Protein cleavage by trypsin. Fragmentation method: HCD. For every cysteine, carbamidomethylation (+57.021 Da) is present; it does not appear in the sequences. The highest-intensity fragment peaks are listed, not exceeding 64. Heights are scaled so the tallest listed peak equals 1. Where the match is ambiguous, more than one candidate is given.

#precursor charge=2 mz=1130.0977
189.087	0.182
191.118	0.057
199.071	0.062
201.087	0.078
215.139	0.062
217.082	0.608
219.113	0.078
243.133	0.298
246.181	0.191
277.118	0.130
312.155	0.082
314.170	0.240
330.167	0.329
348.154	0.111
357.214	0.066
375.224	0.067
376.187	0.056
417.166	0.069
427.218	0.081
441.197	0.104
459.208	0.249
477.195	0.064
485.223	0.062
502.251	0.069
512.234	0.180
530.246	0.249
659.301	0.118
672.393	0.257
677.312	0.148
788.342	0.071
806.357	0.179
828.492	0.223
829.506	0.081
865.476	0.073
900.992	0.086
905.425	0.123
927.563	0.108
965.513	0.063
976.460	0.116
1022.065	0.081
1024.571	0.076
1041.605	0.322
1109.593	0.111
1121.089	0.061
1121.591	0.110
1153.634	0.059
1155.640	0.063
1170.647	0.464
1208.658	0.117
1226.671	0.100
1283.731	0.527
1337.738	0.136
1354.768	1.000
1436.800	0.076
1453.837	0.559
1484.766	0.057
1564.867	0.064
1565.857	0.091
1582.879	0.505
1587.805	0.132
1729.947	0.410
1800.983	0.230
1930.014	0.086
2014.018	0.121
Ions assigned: 246.181 is y2 +VK; 375.224 is y3 +E; 672.393 is y6 +PTV; 828.492 is y7 +R; 927.563 is y8 +V; 1041.605 is y9 +N; 1170.647 is y10 +E; 1283.731 is y11 +L; 1354.768 is y12 +A; 1453.837 is y13 +V; 1582.879 is y14 +E; 1729.947 is y15 +F; 865.476 is y15++; 1800.983 is y16 +A; 900.992 is y16++; 1930.014 is y17 +E; 965.513 is y17++; 1022.065 is y18++ +L; 217.082 is b2 +SE; 330.167 is b3 +L; 459.208 is b4 +E; 530.246 is b5 +A; 677.312 is b6 +F; 806.357 is b7 +E; 905.425 is b8 +V; 976.460 is b9 +A; 1587.805 is b14; 2014.018 is b18; 357.214 is y3-H2O; 1024.571 is y9-NH3; 1337.738 is y12-NH3; 1436.800 is y13-NH3; 1564.867 is y14-H2O; 1565.857 is y14-NH3; 199.071 is b2-H2O; 312.155 is b3-H2O; 441.197 is b4-H2O; 512.234 is b5-H2O; 659.301 is b6-H2O; 788.342 is b7-H2O; 189.087 is a2; 502.251 is a5; 1121.089 is precursor-H2O++; 1121.591 is precursor-NH3++; 191.118 is int AF-CO; 201.087 is int EA; 215.139 is int EL-CO; 219.113 is int AF; 243.133 is int EL; 277.118 is int FE; 314.170 is int LEA; 348.154 is int EAF; 376.187 is int FEV; 427.218 is int PTVE; 477.195 is int EAFE
First choice: SELEAFEVALENVRPTVEVK
Confidence: confident
Elemental formula: C100H163N25O34; Calculated mass: 2258.1794 Da; Bond coverage: 15 of 19; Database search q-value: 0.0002; Measured neutral mass: 2258.181 Da; Order taken from the database: S1-E2, P15-V17, V19-K20